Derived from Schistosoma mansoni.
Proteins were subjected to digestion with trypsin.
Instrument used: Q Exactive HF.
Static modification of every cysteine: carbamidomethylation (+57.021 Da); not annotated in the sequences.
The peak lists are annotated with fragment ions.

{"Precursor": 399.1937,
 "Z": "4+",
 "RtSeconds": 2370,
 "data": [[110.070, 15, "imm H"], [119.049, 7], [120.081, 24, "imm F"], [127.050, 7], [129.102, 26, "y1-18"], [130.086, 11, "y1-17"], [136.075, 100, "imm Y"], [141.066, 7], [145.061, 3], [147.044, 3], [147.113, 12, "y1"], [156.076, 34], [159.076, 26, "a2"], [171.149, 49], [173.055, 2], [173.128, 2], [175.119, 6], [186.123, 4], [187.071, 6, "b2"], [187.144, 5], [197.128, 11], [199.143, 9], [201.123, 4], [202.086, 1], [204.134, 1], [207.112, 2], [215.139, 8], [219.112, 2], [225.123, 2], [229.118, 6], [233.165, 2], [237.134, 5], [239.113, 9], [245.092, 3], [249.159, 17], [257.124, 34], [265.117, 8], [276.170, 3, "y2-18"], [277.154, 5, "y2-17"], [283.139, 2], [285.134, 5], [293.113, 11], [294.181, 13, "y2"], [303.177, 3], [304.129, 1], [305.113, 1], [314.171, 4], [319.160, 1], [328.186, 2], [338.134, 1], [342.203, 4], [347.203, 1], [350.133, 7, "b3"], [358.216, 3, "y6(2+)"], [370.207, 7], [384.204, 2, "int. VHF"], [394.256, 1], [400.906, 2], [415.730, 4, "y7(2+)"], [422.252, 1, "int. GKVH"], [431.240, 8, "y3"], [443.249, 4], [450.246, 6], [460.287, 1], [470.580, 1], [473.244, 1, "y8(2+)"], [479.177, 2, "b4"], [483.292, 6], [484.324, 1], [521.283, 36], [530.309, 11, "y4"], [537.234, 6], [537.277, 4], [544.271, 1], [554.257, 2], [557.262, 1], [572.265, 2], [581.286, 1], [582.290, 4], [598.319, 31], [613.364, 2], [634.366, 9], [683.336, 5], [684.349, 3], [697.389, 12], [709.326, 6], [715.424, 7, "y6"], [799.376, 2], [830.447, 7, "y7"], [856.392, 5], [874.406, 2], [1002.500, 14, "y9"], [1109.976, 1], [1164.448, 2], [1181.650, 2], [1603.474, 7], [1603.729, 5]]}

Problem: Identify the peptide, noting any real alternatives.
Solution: DAYELGDDGKVHFK (0.98)
Further peaks fit a co-eluting peptide: YLAFAGR, charge 2, m/z 399.22; its peaks: y1 175.119, y3 303.177, y4 450.246, y5 521.283, y6 634.366